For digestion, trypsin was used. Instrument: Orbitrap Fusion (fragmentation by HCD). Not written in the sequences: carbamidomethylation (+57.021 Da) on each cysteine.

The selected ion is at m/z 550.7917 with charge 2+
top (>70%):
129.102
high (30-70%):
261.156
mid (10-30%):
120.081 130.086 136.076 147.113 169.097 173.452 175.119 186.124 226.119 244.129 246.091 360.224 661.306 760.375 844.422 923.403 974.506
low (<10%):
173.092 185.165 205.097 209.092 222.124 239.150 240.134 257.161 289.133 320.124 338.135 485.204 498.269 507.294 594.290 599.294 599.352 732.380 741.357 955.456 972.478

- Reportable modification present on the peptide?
  No modification to report.

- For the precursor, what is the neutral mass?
  A neutral mass of 1099.569 Da follows from (m/z − 1.00728) × 2.

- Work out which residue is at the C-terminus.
  Lysine (K).

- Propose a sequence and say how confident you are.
  KQSSYFVNK, probability 99%

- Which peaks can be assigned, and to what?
  129.10: y1-H2O
261.16: y2
147.11: y1
136.08: immonium Y
120.08: immonium F
130.09: y1-NH3
844.42: y7
244.13: y2-NH3
360.22: y3
320.12: int. SSY-H2O
741.36: b6
955.46: y8-NH3
240.13: b2-NH3
507.29: y4
485.20: int. SSYF
239.15: b2-H2O
338.14: int. SSY
289.13: b5-NH3++
594.29: b5
972.48: y8
257.16: b2

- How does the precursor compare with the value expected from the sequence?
  The mass error is +2.4 ppm, as the calculated m/z is 550.7904.

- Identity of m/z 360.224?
  The peak at m/z 360.224 is assigned to y3, which represents the last 3 residues (VNK), charge 1+.

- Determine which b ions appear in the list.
  b2, b5 and b6.

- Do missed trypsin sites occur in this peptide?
  The number of missed sites is 1: after K1.